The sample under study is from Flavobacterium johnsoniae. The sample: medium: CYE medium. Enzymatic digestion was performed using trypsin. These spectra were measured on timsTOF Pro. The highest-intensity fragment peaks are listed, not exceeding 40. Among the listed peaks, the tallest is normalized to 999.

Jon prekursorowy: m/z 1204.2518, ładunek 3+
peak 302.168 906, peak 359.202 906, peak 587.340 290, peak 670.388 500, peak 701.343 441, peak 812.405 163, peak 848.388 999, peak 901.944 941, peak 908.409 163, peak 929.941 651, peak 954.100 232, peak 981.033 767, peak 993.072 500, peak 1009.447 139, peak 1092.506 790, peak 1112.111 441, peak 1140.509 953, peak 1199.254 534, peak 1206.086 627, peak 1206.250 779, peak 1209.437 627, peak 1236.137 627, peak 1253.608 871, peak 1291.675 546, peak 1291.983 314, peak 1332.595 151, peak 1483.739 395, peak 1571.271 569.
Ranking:
#1 LDFLTEEEYLNILDTLPQENQYLDDLDPNK, possible, 60%
Precursor neutral mass: 3609.734 Da
Labelled peaks:
* 701.343 = y6
* 848.388 = b7
* 1092.506 = y9
* 1140.509 = b9
* 1236.137 = y21^2
* 1253.608 = b10